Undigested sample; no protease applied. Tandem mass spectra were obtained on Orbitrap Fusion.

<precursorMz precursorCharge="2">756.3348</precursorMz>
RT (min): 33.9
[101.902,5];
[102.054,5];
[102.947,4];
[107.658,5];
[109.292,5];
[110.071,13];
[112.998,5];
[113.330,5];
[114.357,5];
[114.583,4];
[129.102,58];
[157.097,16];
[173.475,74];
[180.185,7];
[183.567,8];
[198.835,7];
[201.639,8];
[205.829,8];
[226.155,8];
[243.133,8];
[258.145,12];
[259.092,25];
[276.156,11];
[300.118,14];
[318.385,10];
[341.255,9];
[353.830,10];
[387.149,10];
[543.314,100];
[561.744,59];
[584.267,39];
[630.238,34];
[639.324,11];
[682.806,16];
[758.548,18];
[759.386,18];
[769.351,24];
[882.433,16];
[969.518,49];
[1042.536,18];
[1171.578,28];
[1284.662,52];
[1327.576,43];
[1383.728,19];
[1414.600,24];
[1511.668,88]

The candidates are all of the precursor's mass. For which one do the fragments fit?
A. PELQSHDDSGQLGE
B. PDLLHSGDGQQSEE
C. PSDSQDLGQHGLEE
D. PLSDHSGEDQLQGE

(C)
Looking at matched b and y ions, we get 2 for A, 2 for B, 10 for C and 2 for D.

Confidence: 99%
Labelled peaks: 102.05 [Imm-E] | 110.07 [Imm-H] | 157.10 [a2] | 259.09 [y2-18] | 300.12 [b3] | 387.15 [b4] | 561.74 [b11^2] | 584.27 [y5] | 630.24 [b6] | 682.81 [b13^2] | 769.35 [y7] | 882.43 [y8] | 1327.58 [y12] | 1414.60 [y13] | 1511.67 [prec]